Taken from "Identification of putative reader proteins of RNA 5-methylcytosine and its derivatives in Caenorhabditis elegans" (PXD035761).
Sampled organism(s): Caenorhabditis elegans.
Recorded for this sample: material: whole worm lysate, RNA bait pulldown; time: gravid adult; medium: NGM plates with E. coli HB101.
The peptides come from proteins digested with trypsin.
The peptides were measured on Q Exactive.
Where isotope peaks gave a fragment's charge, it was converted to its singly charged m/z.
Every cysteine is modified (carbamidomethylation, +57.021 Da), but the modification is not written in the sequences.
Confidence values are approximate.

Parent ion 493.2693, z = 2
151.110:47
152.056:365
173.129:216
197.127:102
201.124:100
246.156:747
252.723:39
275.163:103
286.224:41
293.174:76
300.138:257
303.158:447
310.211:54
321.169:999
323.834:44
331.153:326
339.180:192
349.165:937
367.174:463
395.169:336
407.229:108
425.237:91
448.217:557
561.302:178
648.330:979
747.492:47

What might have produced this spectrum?
1. (pyro)-QLISISDAR	high, 99%

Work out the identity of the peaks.
* 246.156 = y2
* 448.217 = y4
* 561.302 = y5
* 648.330 = y6
* 425.237 = b4
* 407.229 = b4-H2O
* 197.127 = a2
* 310.211 = a3

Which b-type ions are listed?
b4.

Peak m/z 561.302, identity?
The signal at m/z 561.302 is annotated y5: the last 5 residues (ISDAR), charge 1+.